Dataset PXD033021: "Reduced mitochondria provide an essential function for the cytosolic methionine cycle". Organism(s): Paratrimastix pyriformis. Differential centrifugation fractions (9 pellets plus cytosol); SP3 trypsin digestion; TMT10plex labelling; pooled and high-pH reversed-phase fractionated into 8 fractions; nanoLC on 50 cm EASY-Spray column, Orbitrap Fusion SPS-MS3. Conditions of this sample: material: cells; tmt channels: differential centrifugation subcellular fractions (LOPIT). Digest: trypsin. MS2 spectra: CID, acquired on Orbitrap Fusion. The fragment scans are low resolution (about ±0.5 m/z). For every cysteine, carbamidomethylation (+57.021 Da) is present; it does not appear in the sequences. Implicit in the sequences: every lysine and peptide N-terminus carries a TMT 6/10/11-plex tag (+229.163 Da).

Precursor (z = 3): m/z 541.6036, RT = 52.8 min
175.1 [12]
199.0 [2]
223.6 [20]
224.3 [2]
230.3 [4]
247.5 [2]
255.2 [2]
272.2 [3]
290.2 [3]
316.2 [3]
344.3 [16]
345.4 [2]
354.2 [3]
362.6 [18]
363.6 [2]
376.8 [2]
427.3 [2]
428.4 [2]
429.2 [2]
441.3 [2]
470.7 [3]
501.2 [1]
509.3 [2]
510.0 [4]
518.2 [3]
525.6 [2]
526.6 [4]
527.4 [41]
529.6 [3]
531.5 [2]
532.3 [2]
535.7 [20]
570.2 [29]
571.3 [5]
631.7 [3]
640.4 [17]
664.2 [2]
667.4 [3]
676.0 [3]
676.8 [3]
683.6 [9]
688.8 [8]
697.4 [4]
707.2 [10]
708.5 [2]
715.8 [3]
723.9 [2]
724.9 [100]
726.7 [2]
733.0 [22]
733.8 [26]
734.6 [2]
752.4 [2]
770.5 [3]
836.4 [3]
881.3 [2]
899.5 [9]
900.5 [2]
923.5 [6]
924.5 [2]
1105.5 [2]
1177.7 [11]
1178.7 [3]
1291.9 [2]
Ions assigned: 175.1 -> y1, 290.2 -> y2, 223.6 -> y3^2, 362.6 -> y5^2, 470.7 -> y7^2, 527.4 -> y8^2, 640.4 -> y10^2, 344.3 -> b1, 441.3 -> b2, 570.2 -> b3, 683.6 -> b4, 770.5 -> b5, 899.5 -> b6, 1177.7 -> b8, 667.4 -> b9^2, 724.9 -> b10^2, 428.4 -> y3-18, 836.4 -> y6-17, 923.5 -> y7-17, 518.2 -> y8-18^2, 316.2 -> a1, 535.7 -> precursor-18^3, 571.3 -> b3 M+1, 900.5 -> b6 M+1, 924.5 -> y7-17 M+1, 1178.7 -> b8 M+1
Top hit: NPELSEYDRDR - 99%
Mods: only the fixed ones
Precursor mass error: -0.6 ppm
Bond coverage: 9 of 10
Organism: Paratrimastix pyriformis
Observed mass: 1621.789 Da